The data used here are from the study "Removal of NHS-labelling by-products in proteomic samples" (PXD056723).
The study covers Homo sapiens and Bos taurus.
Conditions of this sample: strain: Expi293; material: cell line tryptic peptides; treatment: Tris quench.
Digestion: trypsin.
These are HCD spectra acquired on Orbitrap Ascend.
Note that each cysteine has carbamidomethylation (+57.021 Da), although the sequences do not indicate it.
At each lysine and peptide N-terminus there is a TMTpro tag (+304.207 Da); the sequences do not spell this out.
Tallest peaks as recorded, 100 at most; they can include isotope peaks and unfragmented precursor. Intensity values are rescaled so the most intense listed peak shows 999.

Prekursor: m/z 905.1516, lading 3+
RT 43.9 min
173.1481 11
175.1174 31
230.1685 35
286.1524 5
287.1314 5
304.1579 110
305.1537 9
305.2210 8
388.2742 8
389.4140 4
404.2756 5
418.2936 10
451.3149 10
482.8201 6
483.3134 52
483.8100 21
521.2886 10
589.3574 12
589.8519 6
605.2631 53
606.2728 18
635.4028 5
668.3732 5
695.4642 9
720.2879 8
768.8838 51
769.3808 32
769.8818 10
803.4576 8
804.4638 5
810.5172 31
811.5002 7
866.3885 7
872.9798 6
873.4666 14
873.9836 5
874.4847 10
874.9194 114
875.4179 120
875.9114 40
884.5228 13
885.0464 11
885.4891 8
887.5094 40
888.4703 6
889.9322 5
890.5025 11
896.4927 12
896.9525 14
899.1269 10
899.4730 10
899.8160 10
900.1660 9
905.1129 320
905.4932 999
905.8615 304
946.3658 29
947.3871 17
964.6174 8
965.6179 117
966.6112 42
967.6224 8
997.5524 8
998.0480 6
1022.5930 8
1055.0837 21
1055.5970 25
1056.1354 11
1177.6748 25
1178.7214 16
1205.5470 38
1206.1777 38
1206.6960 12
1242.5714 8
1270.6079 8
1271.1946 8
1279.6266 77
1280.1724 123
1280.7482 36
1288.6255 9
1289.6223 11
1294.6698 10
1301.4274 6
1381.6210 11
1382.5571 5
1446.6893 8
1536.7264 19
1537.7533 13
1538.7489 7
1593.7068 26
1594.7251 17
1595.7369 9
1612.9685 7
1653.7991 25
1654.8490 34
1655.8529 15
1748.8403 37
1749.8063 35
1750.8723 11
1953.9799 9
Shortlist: {"IKDPDASKPEDWDER": 0.99}
Mods: only the fixed ones | Molecular formula: C101[13C]21H192N24[15N]6O38 | Bonds covered: 9 of 14 | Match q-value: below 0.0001 | Source protein: Calreticulin (CALR, P27797) | Protein positions: 208-222 | Precursor neutral mass: 2712.433 Da | Order not shown by the fragments: K2-D3, P4-D5, A6-S7, P9-E10, W12-D13
Fragment matches:
* 875.4179 = y12^2 iso1
* 965.6179 = b3
* 874.9194 = y12^2
* 304.1579 = y2
* 605.2631 = y4
* 483.3134 = b3^2
* 768.8838 = y10^2
* 1748.8403 = y12
* 769.3808 = y10^2 iso1
* 175.1174 = y1
* 946.3658 = y7
* 1177.6748 = b5
* 1055.0837 = b11^2
* 1536.7264 = y10
* 884.5228 = b8^2
* 589.3574 = b5^2
* 769.8818 = y10^2 iso2
* 899.4730 = precursor-NH3^3
* 418.2936 = b1
* 720.2879 = y5
* 866.3885 = y12-NH3^2
* 668.3732 = b7^2
* 287.1314 = y2-NH3
* 286.1524 = y2-H2O